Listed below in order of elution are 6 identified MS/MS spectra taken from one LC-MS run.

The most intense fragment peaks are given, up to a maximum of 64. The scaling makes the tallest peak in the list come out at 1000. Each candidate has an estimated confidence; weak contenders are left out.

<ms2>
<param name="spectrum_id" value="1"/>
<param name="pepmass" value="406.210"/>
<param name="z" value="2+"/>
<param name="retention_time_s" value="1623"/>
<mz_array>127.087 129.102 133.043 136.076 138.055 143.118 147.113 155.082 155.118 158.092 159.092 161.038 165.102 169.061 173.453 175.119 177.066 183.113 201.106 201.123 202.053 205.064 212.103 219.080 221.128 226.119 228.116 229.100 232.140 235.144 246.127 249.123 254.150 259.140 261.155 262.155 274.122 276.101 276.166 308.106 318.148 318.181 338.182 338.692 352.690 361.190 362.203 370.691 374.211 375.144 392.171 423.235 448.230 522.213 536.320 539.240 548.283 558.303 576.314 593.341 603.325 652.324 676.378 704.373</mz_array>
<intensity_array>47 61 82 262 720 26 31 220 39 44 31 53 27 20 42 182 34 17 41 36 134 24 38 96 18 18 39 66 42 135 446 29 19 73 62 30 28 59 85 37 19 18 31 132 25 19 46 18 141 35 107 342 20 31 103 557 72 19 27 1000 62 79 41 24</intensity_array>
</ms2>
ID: AM[Oxidation]GIFTR
Est. probability: 0.99
Alternative assignments: none close
Share of listed intensity explained: 41%; Bonds covered: 6 of 6; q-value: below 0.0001; Protein's organism: Sulfurospirillum multivorans
Ions assigned:
m/z 155.082: b2-CH4SO
m/z 158.092: y1-NH3
m/z 175.119: y1
m/z 212.103: b3-CH4SO
m/z 219.080: b2
m/z 259.140: y2-NH3
m/z 276.101: b3
m/z 276.166: y2
m/z 318.148: internal M[Oxidation]GI
m/z 318.181: internal GIF
m/z 338.692: y6-CH4SO^2+
m/z 370.691: y6^2+
m/z 374.211: p-CH4SO^2+
m/z 423.235: y3
m/z 536.320: y4
m/z 576.314: y5-NH3
m/z 593.341: y5
m/z 676.378: y6-CH4SO

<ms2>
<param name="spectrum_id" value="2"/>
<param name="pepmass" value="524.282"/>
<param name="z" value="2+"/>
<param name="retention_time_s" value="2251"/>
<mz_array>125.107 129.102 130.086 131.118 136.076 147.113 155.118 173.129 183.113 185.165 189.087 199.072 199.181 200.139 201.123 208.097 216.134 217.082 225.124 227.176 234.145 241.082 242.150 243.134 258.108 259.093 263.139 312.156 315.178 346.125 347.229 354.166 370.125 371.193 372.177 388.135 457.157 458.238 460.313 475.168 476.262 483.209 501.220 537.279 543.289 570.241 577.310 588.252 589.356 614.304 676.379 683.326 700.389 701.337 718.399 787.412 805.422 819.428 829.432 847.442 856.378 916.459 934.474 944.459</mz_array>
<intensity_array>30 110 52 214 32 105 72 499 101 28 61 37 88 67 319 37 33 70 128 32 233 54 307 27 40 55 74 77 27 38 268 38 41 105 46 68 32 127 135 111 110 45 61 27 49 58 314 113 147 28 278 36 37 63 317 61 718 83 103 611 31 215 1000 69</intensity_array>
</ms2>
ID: LSEEEILSK
Est. probability: 0.99
Alternative assignments: none close
Share of listed intensity explained: 65%; Bonds covered: 8 of 8; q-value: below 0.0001
Ions assigned:
m/z 129.102: y1-H2O
m/z 130.086: y1-NH3
m/z 147.113: y1
m/z 173.129: a2
m/z 183.113: b2-H2O
m/z 189.087: internal SE-CO
m/z 199.072: internal SE-H2O
m/z 199.181: internal IL-CO
m/z 201.123: b2
m/z 216.134: y2-H2O
m/z 217.082: internal SE
m/z 225.124: internal EI-H2O
m/z 227.176: internal IL
m/z 234.145: y2
m/z 241.082: internal EE-H2O
m/z 243.134: internal EI
m/z 259.093: internal EE
m/z 312.156: b3-H2O
m/z 346.125: internal SEE
m/z 347.229: y3
m/z 354.166: internal EEI-H2O
m/z 370.125: internal EEE-H2O
m/z 372.177: internal EEI
m/z 388.135: internal EEE
m/z 460.313: y4
m/z 475.168: internal SEEE
m/z 501.220: internal EEEI
m/z 570.241: b5-H2O
m/z 588.252: b5
m/z 589.356: y5
m/z 683.326: b6-H2O
m/z 700.389: y6-H2O
m/z 701.337: b6
m/z 718.399: y6
m/z 829.432: y7-H2O
m/z 847.442: y7
m/z 916.459: y8-H2O
m/z 934.474: y8

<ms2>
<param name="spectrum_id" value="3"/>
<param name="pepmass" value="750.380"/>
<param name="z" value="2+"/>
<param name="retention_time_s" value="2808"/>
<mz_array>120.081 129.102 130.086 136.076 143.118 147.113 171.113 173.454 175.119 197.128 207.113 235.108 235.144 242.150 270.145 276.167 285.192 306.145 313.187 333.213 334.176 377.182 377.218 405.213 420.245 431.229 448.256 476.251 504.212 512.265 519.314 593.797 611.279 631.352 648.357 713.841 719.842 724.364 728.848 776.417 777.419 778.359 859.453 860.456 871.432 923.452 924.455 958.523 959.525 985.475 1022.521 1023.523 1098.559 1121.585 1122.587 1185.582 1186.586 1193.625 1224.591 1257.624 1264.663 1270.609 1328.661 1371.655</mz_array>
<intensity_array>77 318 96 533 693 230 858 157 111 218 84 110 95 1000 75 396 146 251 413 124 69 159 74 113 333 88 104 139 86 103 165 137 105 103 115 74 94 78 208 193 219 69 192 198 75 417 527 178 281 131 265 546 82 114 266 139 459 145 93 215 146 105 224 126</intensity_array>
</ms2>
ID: KTGDINFLGYDTR
Est. probability: 0.90
Alternative assignments: none close
Share of listed intensity explained: 14%; Bonds covered: 9 of 12; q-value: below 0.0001; Protein's organism: Sulfurospirillum multivorans
Ions assigned:
m/z 120.081: immonium F
m/z 136.076: immonium Y
m/z 175.119: y1
m/z 270.145: b3-NH3
m/z 276.167: y2
m/z 611.279: y5
m/z 724.364: y6
m/z 871.432: y7
m/z 985.475: y8
m/z 1098.559: y9
m/z 1224.591: b11
m/z 1270.609: y11
m/z 1371.655: y12

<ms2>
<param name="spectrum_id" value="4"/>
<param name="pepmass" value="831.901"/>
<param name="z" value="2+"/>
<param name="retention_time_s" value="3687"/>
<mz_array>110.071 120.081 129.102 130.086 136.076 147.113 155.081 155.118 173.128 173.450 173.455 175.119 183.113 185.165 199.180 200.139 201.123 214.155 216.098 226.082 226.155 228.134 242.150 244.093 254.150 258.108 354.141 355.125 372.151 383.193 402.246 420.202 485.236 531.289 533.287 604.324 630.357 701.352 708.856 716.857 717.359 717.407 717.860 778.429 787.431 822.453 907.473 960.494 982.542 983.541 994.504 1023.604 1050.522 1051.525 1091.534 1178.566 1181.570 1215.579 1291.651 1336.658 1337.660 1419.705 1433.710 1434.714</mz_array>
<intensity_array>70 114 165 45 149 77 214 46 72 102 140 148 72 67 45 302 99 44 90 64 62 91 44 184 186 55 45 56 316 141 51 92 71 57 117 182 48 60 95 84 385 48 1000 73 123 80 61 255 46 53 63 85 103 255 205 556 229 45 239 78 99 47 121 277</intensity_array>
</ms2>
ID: NEQLSMENLALNMR
Est. probability: 0.99
Alternative assignments: none close
Share of listed intensity explained: 32%; Bonds covered: 10 of 13; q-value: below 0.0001; Protein's organism: Sulfurospirillum multivorans
Ions assigned:
m/z 175.119: y1
m/z 216.098: a2
m/z 226.082: b2-H2O
m/z 244.093: b2
m/z 354.141: b3-H2O
m/z 355.125: b3-NH3
m/z 372.151: b3
m/z 420.202: y3
m/z 485.236: b4
m/z 533.287: y4
m/z 604.324: y5
m/z 701.352: y12-H2O^2+
m/z 717.407: y6
m/z 960.494: y8
m/z 1091.534: y9
m/z 1178.566: y10
m/z 1291.651: y11
m/z 1419.705: y12

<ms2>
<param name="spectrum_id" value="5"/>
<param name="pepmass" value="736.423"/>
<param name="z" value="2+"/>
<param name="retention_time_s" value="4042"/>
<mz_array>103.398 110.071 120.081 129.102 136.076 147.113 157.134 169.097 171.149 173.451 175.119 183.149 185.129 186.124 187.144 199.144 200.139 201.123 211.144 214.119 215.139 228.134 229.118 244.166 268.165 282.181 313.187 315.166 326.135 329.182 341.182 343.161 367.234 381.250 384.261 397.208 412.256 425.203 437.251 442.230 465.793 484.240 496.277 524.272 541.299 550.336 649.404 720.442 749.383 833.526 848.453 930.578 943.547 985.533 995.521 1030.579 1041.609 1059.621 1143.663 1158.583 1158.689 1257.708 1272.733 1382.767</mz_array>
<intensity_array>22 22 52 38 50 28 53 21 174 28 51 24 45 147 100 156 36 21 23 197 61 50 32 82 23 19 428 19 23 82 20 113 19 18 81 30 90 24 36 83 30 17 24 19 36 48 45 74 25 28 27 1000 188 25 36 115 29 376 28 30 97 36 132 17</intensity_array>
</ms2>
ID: TLNLSPSALDTVLK
Est. probability: 0.90
Alternative assignments: none close
Share of listed intensity explained: 13%; Bonds covered: 5 of 13; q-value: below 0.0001; Protein's organism: Sulfurospirillum multivorans
Ions assigned:
m/z 129.102: y1-H2O
m/z 147.113: y1
m/z 187.144: a2
m/z 215.139: b2
m/z 329.182: b3
m/z 943.547: y9
m/z 1030.579: y10
m/z 1143.663: y11
m/z 1257.708: y12
Further peaks fit a co-eluting peptide: VVNVEPIAVLYVR (2+, m/z 735.94): y1 175.119, b2 199.144, b3 313.187, b4 412.256, y3 437.251, b5 541.299, y4 550.336, y5 649.404, y6 720.442, y7 833.526, y8 930.578, y9 1059.621, y10 1158.689, y11 1272.733

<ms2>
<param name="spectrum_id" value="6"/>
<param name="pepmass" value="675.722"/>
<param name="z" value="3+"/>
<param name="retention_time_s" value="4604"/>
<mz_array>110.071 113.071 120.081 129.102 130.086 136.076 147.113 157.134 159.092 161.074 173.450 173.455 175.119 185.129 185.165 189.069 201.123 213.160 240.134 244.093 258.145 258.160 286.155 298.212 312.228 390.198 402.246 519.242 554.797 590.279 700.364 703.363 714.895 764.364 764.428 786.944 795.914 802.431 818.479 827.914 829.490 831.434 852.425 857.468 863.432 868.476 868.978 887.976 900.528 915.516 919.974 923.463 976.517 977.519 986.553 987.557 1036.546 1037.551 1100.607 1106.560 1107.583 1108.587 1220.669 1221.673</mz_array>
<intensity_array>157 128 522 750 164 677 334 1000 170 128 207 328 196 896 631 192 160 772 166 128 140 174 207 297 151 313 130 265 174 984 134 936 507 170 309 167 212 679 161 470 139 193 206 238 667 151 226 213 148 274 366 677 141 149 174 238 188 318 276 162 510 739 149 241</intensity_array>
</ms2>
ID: VLVWVSAAVAEAAIKDGVAR
Est. probability: 0.90
Alternative assignments: none close
Share of listed intensity explained: 17%; Bonds covered: 9 of 19; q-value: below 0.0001; Protein's organism: Sulfurospirillum multivorans
Ions assigned:
m/z 159.092: immonium W
m/z 175.119: y1
m/z 185.165: a2
m/z 213.160: b2
m/z 312.228: b3
m/z 402.246: y4
m/z 714.895: y15^2+
m/z 764.428: y16^2+
m/z 829.490: y8
m/z 857.468: y17^2+
m/z 900.528: y9
m/z 1100.607: y11

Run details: The study covers Sulfurospirillum multivorans and Sulfurospirillum cavolei NBRC 109482. Sample details: material: cells; extract: crude extract, short SDS gel cleanup. Digest: trypsin. MS2 spectra: HCD, acquired on Orbitrap Fusion.